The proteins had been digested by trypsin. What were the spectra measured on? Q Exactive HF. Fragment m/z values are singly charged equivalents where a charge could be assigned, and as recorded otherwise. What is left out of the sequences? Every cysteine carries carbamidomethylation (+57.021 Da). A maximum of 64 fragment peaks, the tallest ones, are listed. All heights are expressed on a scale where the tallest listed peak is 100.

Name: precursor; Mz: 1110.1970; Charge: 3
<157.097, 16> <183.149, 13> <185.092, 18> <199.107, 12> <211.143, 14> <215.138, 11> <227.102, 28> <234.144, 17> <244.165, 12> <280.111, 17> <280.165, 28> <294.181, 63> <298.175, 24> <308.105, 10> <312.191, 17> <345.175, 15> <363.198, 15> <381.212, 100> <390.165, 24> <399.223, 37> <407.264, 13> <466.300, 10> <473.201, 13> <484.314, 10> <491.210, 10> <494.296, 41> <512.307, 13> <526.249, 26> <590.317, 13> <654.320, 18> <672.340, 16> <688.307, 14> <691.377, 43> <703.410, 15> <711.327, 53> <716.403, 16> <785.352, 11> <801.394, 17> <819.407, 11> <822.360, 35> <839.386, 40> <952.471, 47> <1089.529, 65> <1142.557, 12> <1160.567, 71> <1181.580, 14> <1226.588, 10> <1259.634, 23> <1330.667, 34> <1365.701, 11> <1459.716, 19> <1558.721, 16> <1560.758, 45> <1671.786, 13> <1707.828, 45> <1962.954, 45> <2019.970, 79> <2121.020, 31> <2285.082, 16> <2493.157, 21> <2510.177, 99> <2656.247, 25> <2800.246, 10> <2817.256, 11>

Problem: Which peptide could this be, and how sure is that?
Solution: SPLTICFPEYTGPSAFTEAVAHIQGQYESK (near certain, 99%)

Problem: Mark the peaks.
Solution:
381.21	b4-H2O
2510.18	y23
2019.97	y19
1160.57	y10
1089.53	y9
294.18	int(PLT-H2O)
711.33	y6
952.47	y8
1707.83	y15
1560.76	y14
1962.95	y18
494.30	b5-H2O
839.39	y7
399.22	b4
822.36	y7-NH3
1330.67	y12
2121.02	y20
280.17	b3-H2O
227.10	int(PE)
526.25	y4
298.18	b3
390.17	int(PEY)
1259.63	y11
2493.16	y23-NH3
1459.72	y13
185.09	b2
234.14	y2
801.39	b7-H2O
312.19	int(PLT)
280.11	int(CF-CO)
157.10	a2
672.34	b6
345.18	y3-H2O
211.14	int(PL)
512.31	b5
183.15	int(PL-CO)
199.11	int(PE-CO)
819.41	b7
2817.26	y25
215.14	int(LT)
308.11	int(CF)
491.21	int(PEYT)
2800.25	y25-NH3
484.31	a5

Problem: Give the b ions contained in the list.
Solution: b2, b3, b4, b5, b6 and b7.

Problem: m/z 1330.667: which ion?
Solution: For m/z 1330.667, the assignment is y12: the last 12 residues (AVAHIQGQYESK), charge 1+.